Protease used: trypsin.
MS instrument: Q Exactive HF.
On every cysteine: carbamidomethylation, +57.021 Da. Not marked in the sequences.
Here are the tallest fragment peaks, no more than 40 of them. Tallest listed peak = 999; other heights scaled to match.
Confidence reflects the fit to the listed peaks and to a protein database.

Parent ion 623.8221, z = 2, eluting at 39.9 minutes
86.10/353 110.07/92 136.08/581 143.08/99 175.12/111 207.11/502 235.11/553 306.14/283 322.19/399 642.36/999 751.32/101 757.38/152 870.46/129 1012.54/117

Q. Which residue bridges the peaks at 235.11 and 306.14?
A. The separation is 71.03, consistent with alanine (A) at residue mass 71.04.

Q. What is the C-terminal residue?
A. R (arginine).

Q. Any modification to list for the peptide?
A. No reportable modification.

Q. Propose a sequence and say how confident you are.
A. YAAAIDPEVAAR
Assignment confidence: very likely

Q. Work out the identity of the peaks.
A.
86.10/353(L/I immonium) 110.07/92(unknown) 136.08/581(Y immonium) 143.08/99(AA internal) 175.12/111(y1+) 207.11/502(a2+) 235.11/553(b2+) 306.14/283(b3+) 322.19/399(unknown) 642.36/999(y6+) 751.32/101(unknown) 757.38/152(y7+) 870.46/129(y8+) 1012.54/117(y10+)

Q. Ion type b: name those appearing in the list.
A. b2 and b3.

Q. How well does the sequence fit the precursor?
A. Error -4.6 ppm vs. calculated m/z 623.8250.